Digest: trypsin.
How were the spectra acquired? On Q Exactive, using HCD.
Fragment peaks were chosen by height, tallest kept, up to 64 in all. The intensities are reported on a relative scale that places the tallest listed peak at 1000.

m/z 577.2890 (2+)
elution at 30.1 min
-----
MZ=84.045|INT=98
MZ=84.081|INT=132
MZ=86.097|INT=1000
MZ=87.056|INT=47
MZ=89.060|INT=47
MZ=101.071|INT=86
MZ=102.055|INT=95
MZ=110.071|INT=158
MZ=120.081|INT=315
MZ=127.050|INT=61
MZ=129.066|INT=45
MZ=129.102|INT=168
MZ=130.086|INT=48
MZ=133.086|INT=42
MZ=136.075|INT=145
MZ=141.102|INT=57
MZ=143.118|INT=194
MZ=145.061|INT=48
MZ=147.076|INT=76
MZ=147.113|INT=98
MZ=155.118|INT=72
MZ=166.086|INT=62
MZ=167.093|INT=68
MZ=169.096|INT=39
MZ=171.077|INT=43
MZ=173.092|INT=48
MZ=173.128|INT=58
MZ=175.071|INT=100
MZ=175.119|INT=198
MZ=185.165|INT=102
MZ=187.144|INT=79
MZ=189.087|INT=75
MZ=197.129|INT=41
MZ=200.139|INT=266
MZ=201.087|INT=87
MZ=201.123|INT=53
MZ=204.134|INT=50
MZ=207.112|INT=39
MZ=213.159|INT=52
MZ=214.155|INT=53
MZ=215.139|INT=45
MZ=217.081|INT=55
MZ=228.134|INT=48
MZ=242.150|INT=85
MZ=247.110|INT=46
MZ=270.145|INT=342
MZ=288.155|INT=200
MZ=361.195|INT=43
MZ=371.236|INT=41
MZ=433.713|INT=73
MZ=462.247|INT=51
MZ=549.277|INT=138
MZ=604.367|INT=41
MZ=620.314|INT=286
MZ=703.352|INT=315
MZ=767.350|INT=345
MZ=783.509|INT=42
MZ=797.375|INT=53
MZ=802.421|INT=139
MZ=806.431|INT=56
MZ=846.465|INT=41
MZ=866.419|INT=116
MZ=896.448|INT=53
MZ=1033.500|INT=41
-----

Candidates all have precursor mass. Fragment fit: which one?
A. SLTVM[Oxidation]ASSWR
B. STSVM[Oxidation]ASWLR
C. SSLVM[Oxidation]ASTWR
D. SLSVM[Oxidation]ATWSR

C, peptide SSLVM[Oxidation]ASTWR. The number of matched b and y ions is 3 for A, 2 for B, 10 for C and 8 for D.

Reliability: high
Peak annotations:
- immonium L/I, 86.097
- a2, 147.076
- int ST-H2O, 171.077
- int SL-CO, 173.128
- b2, 175.071
- y1, 175.119
- int LV-CO, 185.165
- int ST, 189.087
- int SL, 201.123
- int LV, 213.159
- int VM[Oxidation], 247.110
- b3-H2O, 270.145
- b3, 288.155
- y2, 361.195
- y7(2+), 433.713
- y3, 462.247
- y4, 549.277
- y5, 620.314
- y6-CH4SO, 703.352
- y6, 767.350
- y7-CH4SO, 802.421
- y7, 866.419